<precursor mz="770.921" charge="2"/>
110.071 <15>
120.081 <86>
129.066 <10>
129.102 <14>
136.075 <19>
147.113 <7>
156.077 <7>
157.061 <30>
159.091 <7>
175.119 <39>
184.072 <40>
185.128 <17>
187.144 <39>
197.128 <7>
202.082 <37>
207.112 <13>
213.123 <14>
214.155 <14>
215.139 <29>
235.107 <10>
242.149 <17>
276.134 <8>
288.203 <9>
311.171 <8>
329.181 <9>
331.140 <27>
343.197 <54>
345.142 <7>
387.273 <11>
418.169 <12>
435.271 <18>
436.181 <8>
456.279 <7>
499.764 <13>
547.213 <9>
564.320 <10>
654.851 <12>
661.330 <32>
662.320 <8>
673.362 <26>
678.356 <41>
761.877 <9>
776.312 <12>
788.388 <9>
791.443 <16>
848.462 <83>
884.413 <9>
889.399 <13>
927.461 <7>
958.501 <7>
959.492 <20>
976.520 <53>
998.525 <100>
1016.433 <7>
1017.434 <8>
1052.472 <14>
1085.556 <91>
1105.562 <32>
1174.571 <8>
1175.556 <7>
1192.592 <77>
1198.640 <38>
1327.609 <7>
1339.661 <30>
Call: TLQISPLDNGDLVR
ID confidence: 99%
Runners-up: none in contention
Chemical formula: C66H113N19O23
Share of listed intensity explained: 34%
Bonds covered: 8 of 13
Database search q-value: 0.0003
Protein: Tyrosine-protein phosphatase non-receptor type 6 (Ptpn6, P29351)
Protein positions: 394-407
Organism: Mus musculus
Peak identities:
- y9, 998.525
- y10, 1085.556
- b3, 343.197
- a2, 187.144
- y1, 175.119
- y11, 1198.640
- b2, 215.139
- y6, 673.362
- y9²⁺, 499.764
- y12-H2O²⁺, 654.851
- y3, 387.273
- internal-QIS, 329.181
- y7, 788.388
- internal-QIS-H2O, 311.171
- b2-H2O, 197.128
- b4, 456.279

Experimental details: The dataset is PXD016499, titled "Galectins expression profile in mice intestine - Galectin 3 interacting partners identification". Source organism: Mus musculus. Conditions of this sample: strain: C57BL/6; material: jejunum enterocytes. Proteolysis was carried out with trypsin. Method used for fragmentation: HCD.